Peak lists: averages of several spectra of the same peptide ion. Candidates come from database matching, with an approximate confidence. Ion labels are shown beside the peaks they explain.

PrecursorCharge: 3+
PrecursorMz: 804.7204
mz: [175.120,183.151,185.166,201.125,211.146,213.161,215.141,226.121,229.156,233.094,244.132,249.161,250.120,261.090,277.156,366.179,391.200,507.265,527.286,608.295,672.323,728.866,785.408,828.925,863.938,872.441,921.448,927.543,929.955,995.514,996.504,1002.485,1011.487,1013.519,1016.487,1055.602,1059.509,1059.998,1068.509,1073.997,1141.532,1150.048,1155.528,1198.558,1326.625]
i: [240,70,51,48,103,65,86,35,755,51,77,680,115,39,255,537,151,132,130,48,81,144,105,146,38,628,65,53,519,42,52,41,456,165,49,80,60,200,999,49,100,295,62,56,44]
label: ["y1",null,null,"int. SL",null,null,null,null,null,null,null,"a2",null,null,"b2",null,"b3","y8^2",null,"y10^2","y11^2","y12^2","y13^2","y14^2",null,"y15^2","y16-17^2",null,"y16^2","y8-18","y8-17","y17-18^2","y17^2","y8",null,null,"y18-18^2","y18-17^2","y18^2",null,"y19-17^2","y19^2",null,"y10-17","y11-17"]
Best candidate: IYNYDSSLLQSDYSGLFRDR (prob. 99%)
Modified residues: none
Calculated mass: 2411.1394 Da
Backbone bonds with an ion: 12 of 19
Protein's organism: Escherichia coli
Order not shown by the fragments: S11-D12, Y13-D19

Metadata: Organism: Escherichia coli. MS2 fragmentation method: HCD.